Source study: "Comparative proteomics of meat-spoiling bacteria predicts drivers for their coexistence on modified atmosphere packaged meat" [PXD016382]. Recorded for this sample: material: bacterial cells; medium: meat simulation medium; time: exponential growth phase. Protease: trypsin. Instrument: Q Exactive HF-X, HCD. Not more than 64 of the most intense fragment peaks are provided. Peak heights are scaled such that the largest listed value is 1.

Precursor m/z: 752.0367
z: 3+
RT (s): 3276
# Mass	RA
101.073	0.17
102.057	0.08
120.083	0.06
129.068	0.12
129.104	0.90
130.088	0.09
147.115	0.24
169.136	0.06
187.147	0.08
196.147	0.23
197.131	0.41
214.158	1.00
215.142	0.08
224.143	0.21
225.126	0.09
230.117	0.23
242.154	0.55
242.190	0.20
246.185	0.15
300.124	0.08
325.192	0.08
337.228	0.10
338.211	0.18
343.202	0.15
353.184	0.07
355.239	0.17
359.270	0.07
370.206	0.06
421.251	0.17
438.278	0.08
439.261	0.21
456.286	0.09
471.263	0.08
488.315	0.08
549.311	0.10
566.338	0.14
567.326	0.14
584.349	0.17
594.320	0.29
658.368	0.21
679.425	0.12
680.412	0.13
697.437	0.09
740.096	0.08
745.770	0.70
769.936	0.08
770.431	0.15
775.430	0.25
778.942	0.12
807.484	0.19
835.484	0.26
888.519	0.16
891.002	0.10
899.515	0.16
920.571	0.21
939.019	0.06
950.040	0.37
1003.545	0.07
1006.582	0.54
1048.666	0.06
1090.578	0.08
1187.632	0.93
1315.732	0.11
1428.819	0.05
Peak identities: {"y1 +K": 147.115, "y1-NH3": 130.088, "b4-H2O^2": 230.117}
Top hit: HIEPWIEEAVVEM[+15.9949]ENDGIK
Probability: 60%